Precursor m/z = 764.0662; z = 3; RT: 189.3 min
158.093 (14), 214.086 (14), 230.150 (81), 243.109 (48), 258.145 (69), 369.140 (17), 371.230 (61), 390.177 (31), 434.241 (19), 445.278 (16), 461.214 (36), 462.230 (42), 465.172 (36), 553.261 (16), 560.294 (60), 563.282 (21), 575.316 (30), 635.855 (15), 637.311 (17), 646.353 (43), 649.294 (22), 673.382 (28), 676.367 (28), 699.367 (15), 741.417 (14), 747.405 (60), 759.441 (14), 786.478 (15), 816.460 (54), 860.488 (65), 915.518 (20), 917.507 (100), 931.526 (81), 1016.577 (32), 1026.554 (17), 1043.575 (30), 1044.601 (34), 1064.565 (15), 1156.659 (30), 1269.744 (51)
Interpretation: [Carbamyl]-AQFAVLTNGAANAVTGVSLGGSNK
Certainty: 0.40
Close rivals: something unlisted, probability 0.60
Observed mass: 2289.177 Da
Fragment matches: 462.230 is y5; 575.316 is y6; 243.109 is b2; 390.177 is b3; 461.214 is b4

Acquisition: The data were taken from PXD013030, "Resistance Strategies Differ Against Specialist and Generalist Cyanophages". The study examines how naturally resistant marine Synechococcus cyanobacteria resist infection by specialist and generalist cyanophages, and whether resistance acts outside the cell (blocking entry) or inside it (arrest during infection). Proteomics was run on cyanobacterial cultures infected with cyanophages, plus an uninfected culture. Digestion: trypsin. Fragmentation was carried out by HCD, with Q Exactive as the instrument.